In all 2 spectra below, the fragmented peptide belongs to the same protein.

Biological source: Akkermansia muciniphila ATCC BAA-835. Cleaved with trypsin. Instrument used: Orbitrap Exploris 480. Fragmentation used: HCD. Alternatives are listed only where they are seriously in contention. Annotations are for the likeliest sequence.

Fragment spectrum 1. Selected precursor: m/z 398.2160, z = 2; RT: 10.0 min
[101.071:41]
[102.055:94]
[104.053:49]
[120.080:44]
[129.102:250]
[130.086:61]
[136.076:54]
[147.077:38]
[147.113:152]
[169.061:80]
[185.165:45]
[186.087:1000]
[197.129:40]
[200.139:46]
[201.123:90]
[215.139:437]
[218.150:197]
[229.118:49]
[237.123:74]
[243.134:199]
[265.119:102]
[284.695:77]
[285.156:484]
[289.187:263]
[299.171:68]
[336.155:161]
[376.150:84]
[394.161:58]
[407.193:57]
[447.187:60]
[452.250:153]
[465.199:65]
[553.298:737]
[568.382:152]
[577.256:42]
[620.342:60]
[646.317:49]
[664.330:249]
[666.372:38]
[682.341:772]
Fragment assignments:
- immonium E, 102.06
- y1-H2O, 129.10
- y1-NH3, 130.09
- immonium Y, 136.08
- y1, 147.11
- y2-H2O, 200.14
- y2-NH3, 201.12
- a2, 215.14
- y2, 218.15
- int TY-CO, 237.12
- b2, 243.13
- int TY, 265.12
- y3, 289.19
- int TYA, 336.16
- int ETY-H2O, 376.15
- int ETY, 394.16
- int TYAA, 407.19
- y4, 452.25
- int ETYA, 465.20
- y5, 553.30
- y6-H2O, 664.33
- y6, 682.34
Possible sequences:
1) IETYAAK | confident

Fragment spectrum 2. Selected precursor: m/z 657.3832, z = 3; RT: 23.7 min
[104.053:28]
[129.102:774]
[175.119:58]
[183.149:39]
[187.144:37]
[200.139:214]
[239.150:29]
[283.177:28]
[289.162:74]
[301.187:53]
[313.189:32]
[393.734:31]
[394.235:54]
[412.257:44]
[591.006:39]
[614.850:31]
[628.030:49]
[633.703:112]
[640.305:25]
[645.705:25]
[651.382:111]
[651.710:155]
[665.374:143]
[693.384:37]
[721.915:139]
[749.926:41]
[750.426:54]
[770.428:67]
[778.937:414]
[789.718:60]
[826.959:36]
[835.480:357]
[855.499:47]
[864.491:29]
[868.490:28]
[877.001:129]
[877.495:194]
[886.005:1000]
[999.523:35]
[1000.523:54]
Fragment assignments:
- y1, 175.12
- b2, 200.14
- b3-H2O, 283.18
- y2, 289.16
- b3, 301.19
- y14 3+, 591.01
- y9 2+, 614.85
- y15 3+, 633.70
- p-H2O 3+, 651.38
- p-NH3 3+, 651.71
- y10 2+, 665.37
- y11 2+, 721.92
- y12-NH3 2+, 770.43
- y12 2+, 778.94
- y13-NH3 2+, 826.96
- y13 2+, 835.48
- y14-H2O 2+, 877.00
- y14-NH3 2+, 877.50
- y14 2+, 886.01
Possible sequences:
1) AKTLNLTLKVWRQENR | confident

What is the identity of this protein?
4Fe-4S ferredoxin iron-sulfur binding domain protein (Amuc_0984, B2UQS8).

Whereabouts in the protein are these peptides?
AKTLNLTLKVWRQENR (2-17), IETYAAK (23-29).

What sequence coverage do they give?
They cover 9% of the protein, 23 of its 255 residues.